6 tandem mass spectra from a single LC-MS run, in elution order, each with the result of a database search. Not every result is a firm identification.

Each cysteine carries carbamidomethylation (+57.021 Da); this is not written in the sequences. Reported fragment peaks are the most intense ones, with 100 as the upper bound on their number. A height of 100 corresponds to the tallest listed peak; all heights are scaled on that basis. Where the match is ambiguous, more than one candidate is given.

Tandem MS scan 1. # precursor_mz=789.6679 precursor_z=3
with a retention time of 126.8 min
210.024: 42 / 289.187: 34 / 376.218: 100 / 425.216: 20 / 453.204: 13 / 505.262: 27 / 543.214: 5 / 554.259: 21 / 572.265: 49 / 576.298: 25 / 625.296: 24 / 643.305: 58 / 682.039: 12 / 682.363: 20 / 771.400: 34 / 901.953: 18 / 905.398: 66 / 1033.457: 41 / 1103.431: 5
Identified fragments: y8 (905.40), y8^2 (453.20), y10 (1033.46), b11 (1103.43)
Candidate: M(ox)NAEDPDVGTGMVGAPACGDVMR as its M+1 isotope, tentative, 45%; alternatively MNAEDPDVGTGM(ox)VGAPACGDVMR as its M+1 isotope, doubtful, 10%; alternatively anything else, tentative, 45%
The peaks do not settle the modification site.

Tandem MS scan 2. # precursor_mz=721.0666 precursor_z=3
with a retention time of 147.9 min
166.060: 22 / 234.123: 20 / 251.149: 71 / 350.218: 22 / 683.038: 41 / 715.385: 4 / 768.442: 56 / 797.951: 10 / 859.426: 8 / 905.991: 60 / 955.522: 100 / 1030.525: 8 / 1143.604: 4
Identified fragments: y14^2 (797.95), y16^2 (905.99), y17^2 (955.52), y18^3 (683.04), b2 (251.15), b3 (350.22)
Candidate: IHVTDTILRDAHQSLLATR as its M+1 isotope, tentative, 60%; alternatively anything else, tentative, 40%

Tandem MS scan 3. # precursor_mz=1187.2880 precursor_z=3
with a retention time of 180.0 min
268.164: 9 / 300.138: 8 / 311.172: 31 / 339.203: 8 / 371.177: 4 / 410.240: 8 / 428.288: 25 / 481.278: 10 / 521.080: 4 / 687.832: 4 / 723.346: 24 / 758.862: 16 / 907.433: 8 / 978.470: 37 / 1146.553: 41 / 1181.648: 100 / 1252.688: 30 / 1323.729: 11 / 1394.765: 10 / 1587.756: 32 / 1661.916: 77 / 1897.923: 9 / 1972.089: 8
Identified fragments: y4 (428.29), y13 (1181.65), y14 (1252.69), y15 (1323.73), y16 (1394.77), y19 (1661.92), y23 (1972.09), b8 (907.43), b9 (978.47), b11 (1146.55), b16 (1587.76), b20 (1897.92), int. APV (268.16), int. APM (300.14), int. AAAP (311.17), int. AAPV (339.20), int. APMA (371.18), int. PVAAA (410.24), int. PVAAAA (481.28)
Candidate: TPAAQQFYAPAPMAAAPAAAPVAAAAPAAEATAAAPALK as its M+1 isotope, fairly confident, 90%

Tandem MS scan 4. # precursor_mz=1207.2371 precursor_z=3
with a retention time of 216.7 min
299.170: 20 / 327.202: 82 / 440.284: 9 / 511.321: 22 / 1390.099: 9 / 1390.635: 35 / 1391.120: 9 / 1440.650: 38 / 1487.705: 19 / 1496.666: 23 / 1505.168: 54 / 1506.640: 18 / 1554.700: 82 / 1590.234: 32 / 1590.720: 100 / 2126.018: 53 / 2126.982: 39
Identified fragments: y19 (2126.02), y25^2 (1390.10), y26^2 (1440.65), y27^2 (1505.17), y28^2 (1554.70), y29^2 (1590.23), b3 (327.20), b4 (440.28), b5 (511.32), y27-NH3^2 (1496.67), int. NLA (299.17)
Candidate: LVNLAVETGCDALHPGYGFLSENAELAEICAER as its M+1 isotope, tentative, 55%; alternatively anything else, tentative, 45%

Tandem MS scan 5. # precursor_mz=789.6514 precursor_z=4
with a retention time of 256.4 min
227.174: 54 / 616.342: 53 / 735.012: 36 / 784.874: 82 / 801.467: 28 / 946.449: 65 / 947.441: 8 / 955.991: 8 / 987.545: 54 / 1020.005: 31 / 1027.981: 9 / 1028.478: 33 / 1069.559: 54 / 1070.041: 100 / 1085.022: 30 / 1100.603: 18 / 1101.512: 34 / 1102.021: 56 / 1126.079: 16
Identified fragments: y7 (801.47), y8 (987.55), b16^2 (784.87), b19^2 (946.45), b20^2 (1027.98), b20^2 iso1 (1028.48)
Candidate: ARSEGFVAVAHAGEEGPPEYIWEALDLLK as its M+1 isotope, tentative, 60%; alternatively anything else, tentative, 40%

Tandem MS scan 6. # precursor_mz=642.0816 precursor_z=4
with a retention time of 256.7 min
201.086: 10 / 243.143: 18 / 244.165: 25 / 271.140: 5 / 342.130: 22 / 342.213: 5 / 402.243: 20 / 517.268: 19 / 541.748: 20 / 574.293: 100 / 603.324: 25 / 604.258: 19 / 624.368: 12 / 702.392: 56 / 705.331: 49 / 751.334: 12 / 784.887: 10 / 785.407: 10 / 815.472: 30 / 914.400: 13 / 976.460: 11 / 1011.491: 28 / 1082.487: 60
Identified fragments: y6 (751.33), y7 (914.40), y9 (1082.49), y9^2 (541.75), b2 (201.09)
Candidate: AEATLGGELVGAVITVPAYFDDAQR as its M+2 isotope, tentative, 60%; alternatively anything else, tentative, 40%

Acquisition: Organism(s): Pseudomonas putida KT2440. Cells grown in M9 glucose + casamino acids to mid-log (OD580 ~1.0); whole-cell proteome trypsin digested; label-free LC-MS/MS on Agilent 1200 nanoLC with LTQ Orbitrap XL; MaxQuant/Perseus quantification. Conditions of this sample: strain: PaW85 (KT2440 isogenic); material: whole cells; genotype: wild type; medium: M9 glucose + casamino acids; time: mid-log phase. Protease for the digest: trypsin. Recorded on LTQ Orbitrap XL.